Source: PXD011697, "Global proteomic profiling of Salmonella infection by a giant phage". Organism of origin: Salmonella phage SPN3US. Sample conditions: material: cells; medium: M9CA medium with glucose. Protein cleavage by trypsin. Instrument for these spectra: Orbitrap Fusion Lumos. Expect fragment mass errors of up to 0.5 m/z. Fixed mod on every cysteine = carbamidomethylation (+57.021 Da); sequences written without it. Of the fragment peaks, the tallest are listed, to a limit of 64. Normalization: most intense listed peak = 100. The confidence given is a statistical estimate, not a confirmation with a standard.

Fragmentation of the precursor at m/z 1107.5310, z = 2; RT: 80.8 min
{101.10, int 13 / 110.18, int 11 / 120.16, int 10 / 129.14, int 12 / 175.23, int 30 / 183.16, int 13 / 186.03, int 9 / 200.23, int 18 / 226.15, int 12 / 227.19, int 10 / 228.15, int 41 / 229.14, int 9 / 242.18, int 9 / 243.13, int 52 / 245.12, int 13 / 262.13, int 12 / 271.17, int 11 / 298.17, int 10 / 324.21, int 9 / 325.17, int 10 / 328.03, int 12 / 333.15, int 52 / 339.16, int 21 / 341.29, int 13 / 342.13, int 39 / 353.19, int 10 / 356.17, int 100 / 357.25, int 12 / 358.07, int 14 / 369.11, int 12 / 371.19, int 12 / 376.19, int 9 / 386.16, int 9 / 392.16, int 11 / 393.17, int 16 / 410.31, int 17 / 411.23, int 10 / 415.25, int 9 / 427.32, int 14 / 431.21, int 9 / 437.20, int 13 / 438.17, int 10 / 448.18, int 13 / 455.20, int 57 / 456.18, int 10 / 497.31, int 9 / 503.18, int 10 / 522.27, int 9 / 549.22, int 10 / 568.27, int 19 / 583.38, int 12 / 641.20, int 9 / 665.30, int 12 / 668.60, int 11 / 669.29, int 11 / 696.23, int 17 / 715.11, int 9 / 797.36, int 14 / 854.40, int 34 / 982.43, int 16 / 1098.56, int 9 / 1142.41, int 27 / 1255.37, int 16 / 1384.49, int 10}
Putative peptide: INQVIFDELCQGTFTDASR
ID confidence: secure
Calculated monoisotopic mass: 2213.0423 Da
Error: +2.3 ppm
Intensity explained: 53%
Backbone bonds with an ion: 15 of 18
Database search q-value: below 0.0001
Precursor neutral mass: 2213.047 Da
What each peak is:
{101.10, int 13 "unknown" / 110.18, int 11 "unknown" / 120.16, int 10 "imm. F" / 129.14, int 12 "unknown" / 175.23, int 30 "y1+" / 183.16, int 13 "unknown" / 186.03, int 9 "unknown" / 200.23, int 18 "a2+" / 226.15, int 12 "unknown" / 227.19, int 10 "unknown" / 228.15, int 41 "b2+" / 229.14, int 9 "unknown" / 242.18, int 9 "unknown" / 243.13, int 52 "unknown" / 245.12, int 13 "y2-NH3+" / 262.13, int 12 "y2+" / 271.17, int 11 "unknown" / 298.17, int 10 "unknown" / 324.21, int 9 "unknown" / 325.17, int 10 "unknown" / 328.03, int 12 "unknown" / 333.15, int 52 "y3+" / 339.16, int 21 "b3-NH3+" / 341.29, int 13 "unknown" / 342.13, int 39 "unknown" / 353.19, int 10 "unknown" / 356.17, int 100 "b3+" / 357.25, int 12 "b3+ isotope" / 358.07, int 14 "unknown" / 369.11, int 12 "unknown" / 371.19, int 12 "unknown" / 376.19, int 9 "unknown" / 386.16, int 9 "unknown" / 392.16, int 11 "unknown" / 393.17, int 16 "unknown" / 410.31, int 17 "unknown" / 411.23, int 10 "unknown" / 415.25, int 9 "unknown" / 427.32, int 14 "a4+" / 431.21, int 9 "unknown" / 437.20, int 13 "b4-H2O+" / 438.17, int 10 "unknown" / 448.18, int 13 "y4+" / 455.20, int 57 "b4+" / 456.18, int 10 "b4+ isotope" / 497.31, int 9 "unknown" / 503.18, int 10 "unknown" / 522.27, int 9 "unknown" / 549.22, int 10 "y5+" / 568.27, int 19 "b5+" / 583.38, int 12 "unknown" / 641.20, int 9 "unknown" / 665.30, int 12 "unknown" / 668.60, int 11 "unknown" / 669.29, int 11 "unknown" / 696.23, int 17 "y6+" / 715.11, int 9 "unknown" / 797.36, int 14 "y7+" / 854.40, int 34 "y8+" / 982.43, int 16 "y9+" / 1098.56, int 9 "p-H2O++" / 1142.41, int 27 "y10+" / 1255.37, int 16 "unknown" / 1384.49, int 10 "y12+"}